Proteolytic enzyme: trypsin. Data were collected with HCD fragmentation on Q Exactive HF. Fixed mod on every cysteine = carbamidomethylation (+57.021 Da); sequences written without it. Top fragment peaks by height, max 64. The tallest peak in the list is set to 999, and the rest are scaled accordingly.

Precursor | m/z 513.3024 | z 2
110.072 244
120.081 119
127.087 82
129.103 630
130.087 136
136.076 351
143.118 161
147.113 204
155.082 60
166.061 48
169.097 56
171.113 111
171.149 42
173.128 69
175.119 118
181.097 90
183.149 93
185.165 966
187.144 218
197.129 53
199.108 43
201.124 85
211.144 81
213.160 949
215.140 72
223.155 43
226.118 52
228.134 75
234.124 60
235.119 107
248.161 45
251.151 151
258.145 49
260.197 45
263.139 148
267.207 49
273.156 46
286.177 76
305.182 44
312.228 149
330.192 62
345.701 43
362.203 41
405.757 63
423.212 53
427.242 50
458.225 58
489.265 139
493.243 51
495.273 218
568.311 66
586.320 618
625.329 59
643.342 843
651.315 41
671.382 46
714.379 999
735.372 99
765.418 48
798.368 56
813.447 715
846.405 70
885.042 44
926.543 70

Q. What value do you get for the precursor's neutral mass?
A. The m/z less the proton mass (1.00728), all multiplied by 2, is 1024.590 Da.

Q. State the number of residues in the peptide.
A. 11 residues long.

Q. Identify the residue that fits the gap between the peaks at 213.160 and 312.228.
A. The match is valine (V): gap 99.068, residue mass 99.068.

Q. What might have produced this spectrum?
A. VLVAGPPSTGK [99%]

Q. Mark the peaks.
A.
  127.087 int(GP-CO)
  129.103 y1-H2O
  130.087 y1-NH3
  143.118 int(VA-CO)
  147.113 y1
  155.082 int(GP)
  171.113 int(VA)
  185.165 a2
  213.160 b2
  226.118 int(AGP)
  228.134 int(VAG)
  305.182 y3
  312.228 b3
  489.265 y5
  568.311 y6-H2O
  586.320 y6
  625.329 y7-H2O
  643.342 y7
  714.379 y8
  813.447 y9

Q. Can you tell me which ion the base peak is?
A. m/z 714.379 = y8; the last 8 residues (AGPPSTGK), charge 1+.

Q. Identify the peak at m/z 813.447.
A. That's y9 at m/z 813.447, in other words the last 9 residues (VAGPPSTGK), charge 1+.

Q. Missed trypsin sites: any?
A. No site was missed.